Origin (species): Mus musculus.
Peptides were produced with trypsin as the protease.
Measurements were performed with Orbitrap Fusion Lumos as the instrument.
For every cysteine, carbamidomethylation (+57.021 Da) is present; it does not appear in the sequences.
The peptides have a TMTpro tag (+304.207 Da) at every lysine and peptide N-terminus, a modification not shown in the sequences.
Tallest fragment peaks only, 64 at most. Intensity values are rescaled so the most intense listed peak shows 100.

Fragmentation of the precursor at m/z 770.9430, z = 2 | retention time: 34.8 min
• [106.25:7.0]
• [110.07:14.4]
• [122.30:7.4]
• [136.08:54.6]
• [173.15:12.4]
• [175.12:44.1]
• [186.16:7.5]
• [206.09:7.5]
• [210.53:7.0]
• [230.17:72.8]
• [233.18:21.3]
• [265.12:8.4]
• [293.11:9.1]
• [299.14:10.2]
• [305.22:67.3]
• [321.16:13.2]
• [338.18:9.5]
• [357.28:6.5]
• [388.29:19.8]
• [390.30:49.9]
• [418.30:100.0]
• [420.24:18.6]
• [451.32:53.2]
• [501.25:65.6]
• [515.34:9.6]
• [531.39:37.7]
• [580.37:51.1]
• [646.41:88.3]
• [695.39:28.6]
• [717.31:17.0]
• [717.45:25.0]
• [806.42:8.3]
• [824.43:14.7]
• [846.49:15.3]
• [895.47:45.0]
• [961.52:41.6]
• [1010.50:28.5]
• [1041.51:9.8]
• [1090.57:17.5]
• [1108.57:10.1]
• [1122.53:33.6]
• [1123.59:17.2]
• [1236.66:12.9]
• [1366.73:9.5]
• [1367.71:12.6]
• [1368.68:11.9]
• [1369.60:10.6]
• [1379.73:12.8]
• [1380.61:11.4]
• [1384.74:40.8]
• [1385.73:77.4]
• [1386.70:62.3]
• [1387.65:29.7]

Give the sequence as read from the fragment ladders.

The neutral mass of the precursor (m/z 770.9430, 2+) is 1539.871 Da.

y series, reading in from the C-terminus, initial value water plus a proton (19.018):
y1 451.32: +432.30 = K(+304.21)
y2 580.37: +129.05 = E
y3 695.39: +115.02 = D
y5 895.47: +200.08 = a gap consistent with A + E
y6 1010.50: +115.03 = D
y7 1123.59: +113.09 = L/I
End of the y ladder to MH+: 417.29 = L/I with the terminal +304.21

b series read N-terminus first; origin at a proton (1.007):
b1 418.30: +417.29 = L/I with the terminal +304.21
b2 531.39: +113.09 = L/I
b3 646.41: +115.02 = D
b4 717.45: +71.04 = A
b5 846.49: +129.04 = E
b6 961.52: +115.03 = D
b7 1090.57: +129.05 = E
Subtracting water and the last b ion from MH+: 432.30 = K(+304.21)

Calculated mass 1539.864 Da; matched peptide LIDAEDEK. The mass differences alone cannot distinguish L from I.

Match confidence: near certain, 99%
What each peak is: {"cleaved tag": 305.22, "a1": 390.30, "b1": 418.30, "y1": 451.32, "b2": 531.39, "y2": 580.37, "b3": 646.41, "y3": 695.39, "b4": 717.45, "y4-H2O": 806.42, "b5": 846.49, "y5": 895.47, "b6": 961.52, "y6": 1010.50, "b7": 1090.57, "y7": 1123.59}